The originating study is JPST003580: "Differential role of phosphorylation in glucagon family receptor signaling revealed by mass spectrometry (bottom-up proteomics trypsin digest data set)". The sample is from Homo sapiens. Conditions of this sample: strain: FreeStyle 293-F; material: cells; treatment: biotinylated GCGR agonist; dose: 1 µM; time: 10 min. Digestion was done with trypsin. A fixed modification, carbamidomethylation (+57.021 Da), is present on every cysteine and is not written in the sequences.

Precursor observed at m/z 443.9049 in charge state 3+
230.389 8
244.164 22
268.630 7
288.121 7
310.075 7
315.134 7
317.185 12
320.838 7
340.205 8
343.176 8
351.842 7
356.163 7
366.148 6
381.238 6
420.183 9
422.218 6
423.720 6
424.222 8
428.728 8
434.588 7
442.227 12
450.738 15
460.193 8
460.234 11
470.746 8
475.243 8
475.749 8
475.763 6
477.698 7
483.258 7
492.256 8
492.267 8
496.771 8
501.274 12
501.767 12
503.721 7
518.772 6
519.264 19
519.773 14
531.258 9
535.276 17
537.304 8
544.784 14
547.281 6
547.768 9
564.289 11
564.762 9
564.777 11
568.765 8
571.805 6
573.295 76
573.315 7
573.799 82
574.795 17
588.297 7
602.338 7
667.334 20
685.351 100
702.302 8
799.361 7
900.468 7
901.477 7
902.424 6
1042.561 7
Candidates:
- AIGSTSKPQESPK - 99%
Modifications: none
Formula: C56H96N16O21
Calculated monoisotopic mass: 1328.6936 Da
Precursor error: -0.5 ppm
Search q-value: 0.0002
Species: Homo sapiens
Measured neutral mass: 1328.693 Da
Order not shown by the fragments: A1-I2, S6-K7, E10-S11, P12-K13
Ion assignments:
244.164  y(2)
343.176  y(6)^2+
442.227  y(4)-18
450.738  y(8)^2+
460.234  y(4)
492.256  y(9)-18^2+
501.274  y(9)^2+
544.784  y(10)^2+
564.289  y(11)-18^2+
564.777  y(11)-17^2+
573.295  y(11)^2+
573.799  y(11)^2+ isotope
588.297  y(5)
667.334  y(6)-18
685.351  y(6)
900.468  y(8)
901.477  y(8) isotope